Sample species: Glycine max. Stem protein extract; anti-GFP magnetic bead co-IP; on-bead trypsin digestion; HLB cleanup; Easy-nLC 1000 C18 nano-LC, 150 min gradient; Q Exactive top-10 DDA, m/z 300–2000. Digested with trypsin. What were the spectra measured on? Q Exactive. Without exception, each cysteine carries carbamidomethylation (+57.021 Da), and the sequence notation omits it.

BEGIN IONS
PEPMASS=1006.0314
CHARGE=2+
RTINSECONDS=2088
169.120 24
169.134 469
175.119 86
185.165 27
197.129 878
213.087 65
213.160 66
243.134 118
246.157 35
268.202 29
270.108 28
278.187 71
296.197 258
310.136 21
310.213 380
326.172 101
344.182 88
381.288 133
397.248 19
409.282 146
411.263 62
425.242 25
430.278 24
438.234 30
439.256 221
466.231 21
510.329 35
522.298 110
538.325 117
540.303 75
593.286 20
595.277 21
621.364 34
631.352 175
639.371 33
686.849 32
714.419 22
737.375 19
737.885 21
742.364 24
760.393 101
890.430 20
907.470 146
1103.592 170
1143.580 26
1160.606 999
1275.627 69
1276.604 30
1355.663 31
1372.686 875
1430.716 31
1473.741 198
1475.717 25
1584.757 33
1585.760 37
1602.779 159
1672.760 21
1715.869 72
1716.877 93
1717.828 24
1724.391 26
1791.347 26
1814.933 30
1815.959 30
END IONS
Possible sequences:
1. VPVLETPDGPVFESNAIAR (prob. 0.99)
Chemical formula: C90H143N23O29; Calculated monoisotopic mass: 2010.0422 Da; Error: +3.0 ppm; Intensity explained: 92%; Neutral mass: 2010.048 Da
Peaks accounted for:
* 169.134 = a2
* 175.119 = y1
* 185.165 = internal-VL-CO
* 197.129 = b2
* 213.087 = internal-PD
* 213.160 = internal-VL
* 243.134 = internal-LE
* 246.157 = y2
* 268.202 = a3
* 270.108 = internal-PDG
* 278.187 = b3-H2O
* 296.197 = b3
* 310.213 = internal-PVL
* 326.172 = internal-LET-H2O
* 344.182 = internal-LET
* 381.288 = a4
* 409.282 = b4
* 430.278 = y4
* 439.256 = internal-PVLE
* 466.231 = internal-PDGPV
* 510.329 = a5
* 538.325 = b5
* 540.303 = internal-PVLET
* 621.364 = b6-H2O
* 631.352 = y6
* 639.371 = b6
* 686.849 = y13^2
* 737.375 = y14^2
* 760.393 = y7
* 890.430 = y8-NH3
* 907.470 = y8
* 1103.592 = y10
* 1143.580 = y11-NH3
* 1160.606 = y11
* 1275.627 = y12
* 1355.663 = y13-NH3
* 1372.686 = y13
* 1473.741 = y14
* 1584.757 = y15-H2O
* 1585.760 = y15-NH3
* 1602.779 = y15
* 1715.869 = y16
* 1716.877 = y16 isotope
* 1814.933 = y17